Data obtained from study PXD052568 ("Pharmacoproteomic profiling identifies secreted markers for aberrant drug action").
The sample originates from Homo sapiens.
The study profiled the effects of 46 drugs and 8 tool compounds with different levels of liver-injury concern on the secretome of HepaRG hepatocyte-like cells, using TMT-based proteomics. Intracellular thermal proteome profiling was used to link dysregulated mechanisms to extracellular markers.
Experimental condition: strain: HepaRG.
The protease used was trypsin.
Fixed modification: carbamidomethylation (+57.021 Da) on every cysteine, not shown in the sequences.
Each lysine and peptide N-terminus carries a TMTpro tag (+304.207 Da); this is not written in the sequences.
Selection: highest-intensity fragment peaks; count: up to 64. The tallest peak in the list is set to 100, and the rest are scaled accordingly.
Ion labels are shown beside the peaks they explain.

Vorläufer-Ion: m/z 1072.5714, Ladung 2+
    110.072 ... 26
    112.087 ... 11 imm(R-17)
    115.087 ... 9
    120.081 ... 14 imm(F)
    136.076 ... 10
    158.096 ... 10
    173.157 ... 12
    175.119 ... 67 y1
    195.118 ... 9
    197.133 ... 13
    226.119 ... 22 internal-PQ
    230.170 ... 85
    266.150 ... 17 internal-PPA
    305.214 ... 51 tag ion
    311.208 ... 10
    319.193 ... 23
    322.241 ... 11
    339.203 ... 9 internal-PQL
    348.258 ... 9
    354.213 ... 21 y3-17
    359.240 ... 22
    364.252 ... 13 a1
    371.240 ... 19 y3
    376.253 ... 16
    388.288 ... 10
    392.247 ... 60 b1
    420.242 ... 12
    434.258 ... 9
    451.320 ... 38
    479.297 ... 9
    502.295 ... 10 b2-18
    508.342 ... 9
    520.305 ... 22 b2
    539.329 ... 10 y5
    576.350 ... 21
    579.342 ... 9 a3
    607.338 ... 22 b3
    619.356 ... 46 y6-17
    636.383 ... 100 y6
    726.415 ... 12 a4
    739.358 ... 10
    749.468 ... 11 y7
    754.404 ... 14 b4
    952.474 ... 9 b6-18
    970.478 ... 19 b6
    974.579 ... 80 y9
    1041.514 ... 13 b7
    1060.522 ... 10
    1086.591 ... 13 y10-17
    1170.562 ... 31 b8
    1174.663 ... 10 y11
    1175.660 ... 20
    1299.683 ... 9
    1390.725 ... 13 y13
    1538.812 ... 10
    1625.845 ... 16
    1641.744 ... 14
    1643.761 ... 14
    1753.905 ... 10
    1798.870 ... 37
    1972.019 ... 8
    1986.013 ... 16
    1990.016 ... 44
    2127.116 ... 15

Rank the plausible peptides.
SQSFSEAEPQLPPAPVR
Reliability: 99%
Competing matches: none